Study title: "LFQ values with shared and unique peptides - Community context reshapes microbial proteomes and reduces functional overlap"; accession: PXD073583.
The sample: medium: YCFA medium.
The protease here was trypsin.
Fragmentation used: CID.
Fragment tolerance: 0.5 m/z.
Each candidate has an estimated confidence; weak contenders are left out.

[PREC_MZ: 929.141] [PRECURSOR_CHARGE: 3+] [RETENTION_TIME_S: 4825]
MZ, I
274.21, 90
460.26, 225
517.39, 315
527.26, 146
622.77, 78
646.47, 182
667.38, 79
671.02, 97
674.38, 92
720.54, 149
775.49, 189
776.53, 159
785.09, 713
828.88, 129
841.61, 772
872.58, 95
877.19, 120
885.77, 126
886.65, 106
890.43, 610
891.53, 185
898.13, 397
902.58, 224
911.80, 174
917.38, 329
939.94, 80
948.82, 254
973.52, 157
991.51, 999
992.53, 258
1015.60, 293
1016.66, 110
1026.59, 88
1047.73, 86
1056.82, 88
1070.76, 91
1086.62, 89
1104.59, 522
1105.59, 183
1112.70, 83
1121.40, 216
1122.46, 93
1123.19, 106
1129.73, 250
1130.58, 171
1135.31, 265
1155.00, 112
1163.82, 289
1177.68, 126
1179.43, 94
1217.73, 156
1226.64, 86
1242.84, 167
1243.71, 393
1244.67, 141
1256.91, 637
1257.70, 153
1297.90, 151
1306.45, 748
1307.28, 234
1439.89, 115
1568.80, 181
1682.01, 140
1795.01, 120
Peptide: QEGVIFDLLNNPVEILTDEEGWVR
Estimated probability: 99%
Mods: none; Chemical formula: C125H193N31O41; Matched intensity: 82%; Protein: Glutamate synthase (NADPH/NADH) small chain (SAMN02745229_00054, A0A1M5PPK3); Protein's organism: Butyrivibrio fibrisolvens
Assignments:
| m/z | ion |
|---|---|
| 274.21 | y2 |
| 460.26 | y3 |
| 517.39 | y4 |
| 775.49 | y6 |
| 890.43 | y7 |
| 991.51 | y8 |
| 1104.59 | y9 |
| 1217.73 | y10 |
| 828.88 | y14^2 |
| 1056.82 | y18^2 |
| 527.26 | b5 |
| 674.38 | b6 |
| 902.58 | b8 |
| 1015.60 | b9 |
| 1129.73 | b10 |
| 1243.71 | b11 |
| 622.77 | b11^2 |
| 671.02 | b12^2 |
| 1439.89 | b13 |
| 720.54 | b13^2 |
| 1568.80 | b14 |
| 785.09 | b14^2 |
| 1682.01 | b15 |
| 841.61 | b15^2 |
| 1795.01 | b16 |
| 898.13 | b16^2 |
| 948.82 | b17^2 |
| 1070.76 | b19^2 |
| 1135.31 | b20^2 |
| 1163.82 | b21^2 |
| 1256.91 | b22^2 |
| 1306.45 | b23^2 |
| 973.52 | y8-H2O |
| 1086.62 | y9-H2O |
| 877.19 | y15-H2O^2 |
| 1047.73 | y18-H2O^2 |
| 1177.68 | y20-H2O^2 |
| 1112.70 | b10-NH3 |
| 1226.64 | b11-NH3 |
| 646.47 | y5 or a6 |
| 891.53 | y7 13C |
| 992.53 | y8 13C |
| 1016.66 | b9 13C |
| 1105.59 | y9 13C |
| 1130.58 | b10 13C |
| 1244.67 | b11 13C |